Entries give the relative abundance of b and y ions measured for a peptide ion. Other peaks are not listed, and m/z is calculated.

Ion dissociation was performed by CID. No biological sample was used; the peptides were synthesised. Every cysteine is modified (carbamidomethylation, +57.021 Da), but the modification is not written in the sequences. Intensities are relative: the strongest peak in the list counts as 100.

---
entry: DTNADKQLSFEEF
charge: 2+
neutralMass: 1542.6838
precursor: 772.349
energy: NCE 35
mzs: [295.129,331.125,402.162,424.171,517.189,560.767,571.240,607.290,625.288,645.284,658.272,664.312,689.810,714.836,886.427,899.415,973.458,1027.510,1120.527,1142.536,1213.573,1249.570,1378.612]
intensities: [6,2,5,11,7,3,17,5,17,4,33,5,100,1,71,5,36,5,45,8,2,34,2]
ann: ["y2","b3","b4","y3","b5","b10²⁺","y4","y10²⁺","b11²⁺","b6","y5","y11²⁺","b12²⁺","y12²⁺","b8","y7","b9","y8","b10","y9","y10","b11","b12"]

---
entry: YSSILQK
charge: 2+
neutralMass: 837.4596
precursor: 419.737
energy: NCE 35
mzs: [147.113,251.103,275.171,338.135,388.255,451.219,501.340,564.303,588.372,675.404,692.361]
intensities: [5,44,5,2,17,2,6,2,100,33,4]
ann: ["y1","b2","y2","b3","y3","b4","y4","b5","y5","y6","b6"]

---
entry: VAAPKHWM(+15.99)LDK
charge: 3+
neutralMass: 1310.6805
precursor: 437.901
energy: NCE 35
mzs: [147.113,171.113,242.150,354.673,375.224,395.722,423.202,487.250,522.259,535.776,571.295,583.295,604.357,606.813,708.339,845.397]
intensities: [3,19,5,5,1,1,6,7,2,40,100,11,1,67,3,5]
ann: ["y1","b2","b3","y5²⁺","y3","b7²⁺","y6²⁺","y7²⁺","y4","y8²⁺","y9²⁺","b10²⁺","b6","y10²⁺","y5","y6"]

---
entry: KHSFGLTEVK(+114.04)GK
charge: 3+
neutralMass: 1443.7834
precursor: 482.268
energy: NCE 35
mzs: [147.113,204.134,266.161,273.174,335.687,337.695,353.193,386.211,388.219,444.761,446.272,450.732,473.272,500.262,545.341,546.806,557.283,590.322,621.336,649.846,658.852,670.367,674.383,771.415,775.431,900.457,945.536,999.526,1092.605]
intensities: [3,21,7,8,27,5,6,31,52,34,95,64,23,39,100,33,7,11,73,54,60,44,59,12,24,10,1,2,1]
ann: ["y1","y2","b2","y4²⁺","b6²⁺","y5²⁺","b3","b7²⁺","y6²⁺","y7²⁺","y3","b8²⁺","y8²⁺","b4","y4","y9²⁺","b5","y10²⁺","b10²⁺","b11²⁺","y11²⁺","b6","y5","b7","y6","b8","y8","b9","y9"]

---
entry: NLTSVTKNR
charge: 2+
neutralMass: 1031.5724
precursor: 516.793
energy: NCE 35
mzs: [175.119,228.134,289.162,309.190,329.182,352.706,372.716,403.230,416.214,417.257,429.738,459.772,616.330,617.373,704.405,744.425,805.453,858.468]
intensities: [9,23,15,3,30,11,1,74,3,20,8,33,3,39,100,2,74,5]
ann: ["y1","b2","y2","y5²⁺","b3","y6²⁺","b7²⁺","y7²⁺","b4","y3","b8²⁺","y8²⁺","b6","y5","y6","b7","y7","b8"]

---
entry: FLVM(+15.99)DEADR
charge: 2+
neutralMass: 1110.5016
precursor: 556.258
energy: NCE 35
mzs: [175.119,261.160,290.146,360.228,361.183,376.648,426.182,482.724,490.226,507.264,605.253,622.291,751.333,752.288,822.370,851.356,937.397,964.440]
intensities: [9,42,5,12,12,4,85,11,12,14,41,6,6,74,3,100,5,6]
ann: ["y1","b2","y2","b3","y3","y6²⁺","y7²⁺","y8²⁺","y4","b4","y5","b5","b6","y6","b7","y7","b8","y8"]

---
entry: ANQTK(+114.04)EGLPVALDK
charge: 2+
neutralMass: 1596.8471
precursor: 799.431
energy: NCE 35
mzs: [262.140,314.146,375.224,415.194,446.261,545.329,592.338,642.382,657.331,668.865,706.891,726.378,755.466,763.912,786.374,812.488,843.396,941.530,956.480,1053.532,1152.601,1183.668,1223.638,1284.716,1336.722,1451.749]
intensities: [7,2,9,4,20,2,2,100,10,1,5,2,10,6,9,37,4,39,39,1,13,15,8,13,11,4]
ann: ["y2","b3","y3","b4","y4","y5","y10²⁺","y6","b5","b12²⁺","y12²⁺","b13²⁺","y7","y13²⁺","b6","y8","b7","y9","b8","b9","b10","y10","b11","y11","b12","b13"]